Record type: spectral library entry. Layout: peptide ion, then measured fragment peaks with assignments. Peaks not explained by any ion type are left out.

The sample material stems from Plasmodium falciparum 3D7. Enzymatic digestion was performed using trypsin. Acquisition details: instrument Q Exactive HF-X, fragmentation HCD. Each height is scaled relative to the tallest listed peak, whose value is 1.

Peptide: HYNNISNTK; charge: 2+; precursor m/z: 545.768
953.473,0.204 y8
790.415,0.242 y7
773.379,0.049 y7-NH3
642.301,0.096 b5
301.131,0.369 b2
273.136,0.344 a2
248.162,0.192 y2
147.113,0.249 y1
130.087,0.149 y1-NH3
129.103,0.289 y1-H2O
110.072,1.000 H immonium
87.056,0.094 N immonium
86.097,0.107 L/I immonium
84.082,0.200 K-NH3 immonium
Confidence in the match: 99%

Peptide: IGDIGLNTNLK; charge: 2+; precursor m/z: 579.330
1044.569,0.129 y10
987.538,0.051 y9
872.522,0.045 y8
759.437,0.264 y7
702.412,0.042 y6
685.396,0.023 y6-NH3
589.334,0.069 y5
572.311,0.023 y5-NH3
343.162,0.030 int GDIG
286.140,0.343 b3
147.113,0.172 y1
129.103,0.391 y1-H2O
87.056,0.038 N immonium
86.097,1.000 L/I immonium
84.082,0.133 K-NH3 immonium
Confidence in the match: 99%

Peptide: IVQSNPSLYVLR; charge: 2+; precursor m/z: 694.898
1176.643,0.311 y10
1159.609,0.083 y10-NH3
1048.584,0.495 y9
961.547,0.224 y8
847.505,1.000 y7
750.449,0.071 y6
663.425,0.049 y5
579.820,0.113 y10-H2O++
550.338,0.129 y4
424.257,0.057 y7++
387.272,0.063 y3
341.220,0.180 b3
330.143,0.077 int QSN
315.168,0.083 int VQS
312.133,0.089 int QSN-H2O
228.135,0.125 int VQ
216.099,0.128 int QS
213.160,0.313 b2
185.166,0.600 a2
101.072,0.311 Q immonium
Confidence in the match: 99%

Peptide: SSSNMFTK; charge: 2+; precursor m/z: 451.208
814.372,0.100 y7
727.351,0.323 y6
640.318,0.121 y5
526.270,0.105 y4
395.227,0.127 y3
333.126,0.110 int SNM
248.161,0.247 y2
147.113,0.989 y1
147.077,0.592 a2
130.087,0.533 y1-NH3
129.103,1.000 y1-H2O
87.056,0.288 N immonium
84.082,0.921 K-NH3 immonium
Confidence in the match: 99%